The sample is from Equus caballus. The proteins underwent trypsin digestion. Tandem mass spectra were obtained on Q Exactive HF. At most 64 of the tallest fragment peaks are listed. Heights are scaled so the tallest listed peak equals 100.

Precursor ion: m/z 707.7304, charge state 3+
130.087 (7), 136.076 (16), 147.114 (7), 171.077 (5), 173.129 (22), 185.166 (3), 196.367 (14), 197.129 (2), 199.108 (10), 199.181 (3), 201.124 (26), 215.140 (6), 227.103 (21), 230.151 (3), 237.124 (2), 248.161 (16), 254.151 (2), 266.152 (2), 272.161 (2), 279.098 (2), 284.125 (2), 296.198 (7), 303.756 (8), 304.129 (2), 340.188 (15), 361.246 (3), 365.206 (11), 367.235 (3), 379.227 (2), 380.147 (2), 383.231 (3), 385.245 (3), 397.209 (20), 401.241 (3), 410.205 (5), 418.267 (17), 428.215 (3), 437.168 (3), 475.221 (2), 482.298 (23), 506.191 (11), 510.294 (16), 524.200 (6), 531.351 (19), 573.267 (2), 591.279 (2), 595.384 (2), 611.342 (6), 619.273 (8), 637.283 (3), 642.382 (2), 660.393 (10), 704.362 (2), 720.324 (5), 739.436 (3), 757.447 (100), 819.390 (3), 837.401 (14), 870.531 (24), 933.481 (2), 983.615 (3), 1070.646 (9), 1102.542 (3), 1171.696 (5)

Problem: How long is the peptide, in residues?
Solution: Residues: 20.

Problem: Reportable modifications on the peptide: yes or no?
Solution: No, none to report.

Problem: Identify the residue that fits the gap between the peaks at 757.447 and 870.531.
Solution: The spacing comes out at 113.084. That corresponds to leucine or isoleucine (L/I), residue mass 113.084.

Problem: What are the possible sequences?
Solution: LSISGTYDLTSILPELGITK (prob. 99%)

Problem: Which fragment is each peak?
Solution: 130.087 y1-NH3, 136.076 imm Y, 147.114 y1, 173.129 a2, 197.129 int LT-H2O, 199.108 int PE-CO, 201.124 b2, 215.140 int LT, 227.103 int PE, 230.151 y2-H2O, 248.161 y2, 254.151 int GIT-H2O, 272.161 int GIT, 279.098 int YD, 296.198 b3-H2O, 340.188 int LPE, 361.246 y3, 379.227 y7++, 380.147 int TYD, 383.231 b4-H2O, 385.245 int LGIT, 397.209 int PELG, 401.241 b4, 418.267 y4, 437.168 int GTYD, 510.294 int PELGI, 531.351 y5, 611.342 int PELGIT, 642.382 y6-H2O, 660.393 y6, 704.362 b7-H2O, 739.436 y7-H2O, 757.447 y7, 819.390 b8-H2O, 837.401 b8, 870.531 y8, 983.615 y9, 1070.646 y10, 1171.696 y11

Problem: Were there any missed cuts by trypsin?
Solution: Missed sites: 0.

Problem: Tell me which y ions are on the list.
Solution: y1, y2, y3, y4, y5, y6, y7, y8, y9, y10 and y11.

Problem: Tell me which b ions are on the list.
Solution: b2, b4 and b8.

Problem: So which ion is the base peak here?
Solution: Peak at m/z 757.447, assigned y7: the last 7 residues (PELGITK), charge 1+.